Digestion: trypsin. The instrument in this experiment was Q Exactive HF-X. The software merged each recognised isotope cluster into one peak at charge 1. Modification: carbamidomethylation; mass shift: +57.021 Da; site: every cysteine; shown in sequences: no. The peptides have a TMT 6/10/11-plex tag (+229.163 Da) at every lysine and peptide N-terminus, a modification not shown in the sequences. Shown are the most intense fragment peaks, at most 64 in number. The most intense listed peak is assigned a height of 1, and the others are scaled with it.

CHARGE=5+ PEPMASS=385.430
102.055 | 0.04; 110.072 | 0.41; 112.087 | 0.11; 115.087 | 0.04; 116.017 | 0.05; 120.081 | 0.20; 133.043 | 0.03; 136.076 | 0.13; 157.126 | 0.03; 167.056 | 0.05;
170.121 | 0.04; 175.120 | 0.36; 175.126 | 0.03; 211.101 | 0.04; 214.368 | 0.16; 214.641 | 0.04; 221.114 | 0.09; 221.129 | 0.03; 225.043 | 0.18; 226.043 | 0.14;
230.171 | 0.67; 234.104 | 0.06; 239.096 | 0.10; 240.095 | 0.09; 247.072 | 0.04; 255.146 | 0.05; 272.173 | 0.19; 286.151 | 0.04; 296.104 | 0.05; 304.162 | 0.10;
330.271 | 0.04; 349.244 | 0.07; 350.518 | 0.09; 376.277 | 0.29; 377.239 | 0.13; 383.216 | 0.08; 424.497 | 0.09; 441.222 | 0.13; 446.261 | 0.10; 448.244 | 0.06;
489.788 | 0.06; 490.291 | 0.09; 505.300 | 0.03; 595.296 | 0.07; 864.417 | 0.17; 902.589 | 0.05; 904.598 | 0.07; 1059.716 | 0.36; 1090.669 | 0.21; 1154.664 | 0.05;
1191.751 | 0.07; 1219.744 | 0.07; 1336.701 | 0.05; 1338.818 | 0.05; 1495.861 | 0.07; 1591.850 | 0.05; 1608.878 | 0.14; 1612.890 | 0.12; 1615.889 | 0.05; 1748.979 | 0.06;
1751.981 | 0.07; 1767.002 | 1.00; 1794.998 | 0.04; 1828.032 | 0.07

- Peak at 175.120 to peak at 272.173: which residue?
  The gap comes to 97.053. The residue that fits is proline (P), residue mass 97.053.

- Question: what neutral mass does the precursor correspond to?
  1922.114 Da = 5 × (m/z − 1.00728).

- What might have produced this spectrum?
  KKDCFERPR
Confidence: confident, 99%

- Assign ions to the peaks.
  102.055: E immonium, 112.087: R-NH3 immonium, 120.081: F immonium, 133.043: C(cam) immonium, 175.120: y1, 214.641: y3(2+), 230.171: intact tag, 255.146: y2-NH3, 272.173: y2, 864.417: y6, 1059.716: b3, 1191.751: a4, 1219.744: b4, 1336.701: y8, 1495.861: b6

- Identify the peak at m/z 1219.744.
  m/z 1219.744, ion b4, the first 4 residues (KKDC), charge 1+.

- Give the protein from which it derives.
  Pre-mRNA-splicing factor SLU7 (SLU7, O95391), residues 130 to 138.

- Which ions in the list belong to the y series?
  y1, y2, y3, y6 and y8.

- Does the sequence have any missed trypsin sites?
  Missed cleavage count: 2; located after K1 and K2.